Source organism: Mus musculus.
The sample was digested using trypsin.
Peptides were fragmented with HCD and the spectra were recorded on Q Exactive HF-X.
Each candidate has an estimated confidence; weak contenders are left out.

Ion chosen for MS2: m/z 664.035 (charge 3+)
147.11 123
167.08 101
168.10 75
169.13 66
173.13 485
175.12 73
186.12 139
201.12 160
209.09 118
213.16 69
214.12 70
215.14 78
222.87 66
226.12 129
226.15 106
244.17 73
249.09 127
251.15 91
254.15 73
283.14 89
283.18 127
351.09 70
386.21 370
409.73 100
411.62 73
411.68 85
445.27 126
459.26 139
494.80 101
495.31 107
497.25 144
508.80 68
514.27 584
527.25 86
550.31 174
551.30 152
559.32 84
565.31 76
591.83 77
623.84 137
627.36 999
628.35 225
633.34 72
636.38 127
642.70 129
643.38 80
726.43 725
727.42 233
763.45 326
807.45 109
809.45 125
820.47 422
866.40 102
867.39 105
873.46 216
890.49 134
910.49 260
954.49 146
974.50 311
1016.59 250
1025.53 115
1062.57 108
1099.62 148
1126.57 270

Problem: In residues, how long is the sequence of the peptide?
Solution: 20 amino acid residues.

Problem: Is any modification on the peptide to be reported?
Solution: Yes, list oxidation on M13.

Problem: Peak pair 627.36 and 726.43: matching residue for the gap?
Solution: The peaks are 99.07 apart, matching valine (V) with residue mass 99.07.

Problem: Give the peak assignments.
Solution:
y1 175.12
y4 386.21
y5 514.27
y6 627.36
y7 726.43
y8 873.46
y9 974.50
b3 214.12
b6 551.30
b8 763.45
b9 820.47
b10^2 459.26
b11 1016.59
b11^2 508.80
b12^2 559.32
y5-17 497.25
b12-18 1099.62
b12-18^2 550.31
b13-18^2 623.84
a3 186.12
precursor-64^3 642.70
internal VT-28 173.13
internal VT 201.12
internal LV 213.16
internal TM[+15.9949] 249.09
internal HL 251.15
internal VGP 254.15

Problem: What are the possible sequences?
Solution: {"VGGVTHLVGPVTM[+15.9949]VLQGGPR": "near certain"}

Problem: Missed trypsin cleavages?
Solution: It has none.

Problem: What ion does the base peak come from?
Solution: It is y6 at m/z 627.36: the last 6 residues (LQGGPR), charge 1+.